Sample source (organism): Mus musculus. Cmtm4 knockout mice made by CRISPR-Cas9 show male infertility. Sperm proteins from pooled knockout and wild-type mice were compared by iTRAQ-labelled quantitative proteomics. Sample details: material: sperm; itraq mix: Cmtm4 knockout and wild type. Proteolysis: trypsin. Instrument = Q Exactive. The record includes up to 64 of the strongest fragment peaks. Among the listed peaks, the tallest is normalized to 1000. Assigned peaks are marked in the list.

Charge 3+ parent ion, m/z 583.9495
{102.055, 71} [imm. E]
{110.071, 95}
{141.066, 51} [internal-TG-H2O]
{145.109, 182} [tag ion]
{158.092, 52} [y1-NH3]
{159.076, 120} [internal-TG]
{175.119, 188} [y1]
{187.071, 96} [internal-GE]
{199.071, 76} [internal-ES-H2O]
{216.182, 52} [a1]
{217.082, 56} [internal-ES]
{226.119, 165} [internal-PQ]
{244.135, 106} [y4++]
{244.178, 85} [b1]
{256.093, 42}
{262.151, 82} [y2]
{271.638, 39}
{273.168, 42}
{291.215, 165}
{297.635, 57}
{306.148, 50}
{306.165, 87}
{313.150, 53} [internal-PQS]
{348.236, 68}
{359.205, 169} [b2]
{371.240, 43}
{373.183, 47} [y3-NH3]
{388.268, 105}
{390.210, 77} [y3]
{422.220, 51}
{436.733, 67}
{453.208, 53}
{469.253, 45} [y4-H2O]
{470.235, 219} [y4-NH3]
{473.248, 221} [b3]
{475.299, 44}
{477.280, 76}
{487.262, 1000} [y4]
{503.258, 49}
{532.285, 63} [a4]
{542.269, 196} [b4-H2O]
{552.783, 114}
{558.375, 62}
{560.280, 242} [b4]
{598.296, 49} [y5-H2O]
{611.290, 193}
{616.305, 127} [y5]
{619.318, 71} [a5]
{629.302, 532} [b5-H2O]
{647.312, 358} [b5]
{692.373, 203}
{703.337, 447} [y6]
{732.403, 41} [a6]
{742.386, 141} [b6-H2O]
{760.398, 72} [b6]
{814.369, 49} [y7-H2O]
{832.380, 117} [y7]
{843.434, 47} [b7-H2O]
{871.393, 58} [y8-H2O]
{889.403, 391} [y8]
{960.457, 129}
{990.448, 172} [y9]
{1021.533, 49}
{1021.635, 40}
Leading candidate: [+144.1021]-VDNSSLTGESEPQSR (confidence 99%)
PTMs: an iTRAQ 4-plex tag on the N-terminus; Molecular formula: C67[13C]3H116N21[15N]O30; Theoretical neutral mass: 1748.8299 Da; Precursor error: -1.8 ppm; Explained intensity: 77%; Protein: Sodium/potassium-transporting ATPase subunit alpha-4 (Atp1a4, Q9WV27); Species: Mus musculus; Measured neutral mass: 1748.827 Da